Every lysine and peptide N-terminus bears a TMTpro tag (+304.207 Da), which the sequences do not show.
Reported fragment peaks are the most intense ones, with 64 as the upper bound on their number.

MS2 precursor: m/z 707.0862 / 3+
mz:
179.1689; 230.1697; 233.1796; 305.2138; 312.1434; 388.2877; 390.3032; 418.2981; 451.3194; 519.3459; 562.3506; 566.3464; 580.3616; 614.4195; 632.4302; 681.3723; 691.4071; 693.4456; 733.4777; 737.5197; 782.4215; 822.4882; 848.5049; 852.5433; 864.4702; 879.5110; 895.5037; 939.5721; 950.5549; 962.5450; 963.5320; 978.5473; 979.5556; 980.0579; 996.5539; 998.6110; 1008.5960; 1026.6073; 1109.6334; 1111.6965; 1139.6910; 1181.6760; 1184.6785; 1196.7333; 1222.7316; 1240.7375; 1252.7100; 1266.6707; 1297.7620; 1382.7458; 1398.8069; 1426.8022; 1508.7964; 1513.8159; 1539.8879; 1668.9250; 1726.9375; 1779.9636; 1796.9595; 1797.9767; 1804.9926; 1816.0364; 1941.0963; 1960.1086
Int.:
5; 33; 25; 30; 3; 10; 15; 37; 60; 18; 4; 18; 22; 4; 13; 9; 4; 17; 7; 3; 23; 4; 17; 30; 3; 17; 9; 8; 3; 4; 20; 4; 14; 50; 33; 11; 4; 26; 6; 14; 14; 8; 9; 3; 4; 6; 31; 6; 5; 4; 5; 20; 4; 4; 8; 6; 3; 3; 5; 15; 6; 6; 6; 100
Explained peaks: y1 +K 451.3194, y2 +E 580.3616, y3 +L 693.4456, y4 +E 822.4882, y5 +G 879.5110, b1 +K 737.5197, b2 +D 852.5433, b3 +S 939.5721, b4 +S 1026.6073, b5 +I 1139.6910, b6 +T 1240.7375, b7 +G 1297.7620, b8 +E 1426.8022, b9 +L 1539.8879, b10 +E 1668.9250, y2-H2O 562.3506, y6-H2O 962.5450, y6-NH3 963.5320, b4-H2O 1008.5960, b6-H2O 1222.7316, a4 998.6110, a5 1111.6965, a8 1398.8069, tag ion 305.2138
Candidate sequences:
1. KDSSITGELEK, probability 99%
Mods: only the fixed ones
Theoretical neutral mass: 2118.2354 Da
Precursor mass error: +0.7 ppm
Explained intensity: 37%
Bond coverage: 10 of 10
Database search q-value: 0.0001
Protein match: Myosin-11 (Myh11, O08638)
Precursor neutral mass: 2118.237 Da
Stretches of unproven order: none

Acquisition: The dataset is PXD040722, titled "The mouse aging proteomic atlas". Sample from Mus musculus. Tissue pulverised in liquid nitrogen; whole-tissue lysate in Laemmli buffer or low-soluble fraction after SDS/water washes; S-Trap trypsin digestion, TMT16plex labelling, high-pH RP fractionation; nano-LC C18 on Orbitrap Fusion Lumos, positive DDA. The sample: strain: C57BL/6J; genotype: wild type; mixed in run: ages 6, 15, 24 and 30 months. The sample was digested using trypsin. The measurements were made on Orbitrap Fusion Lumos.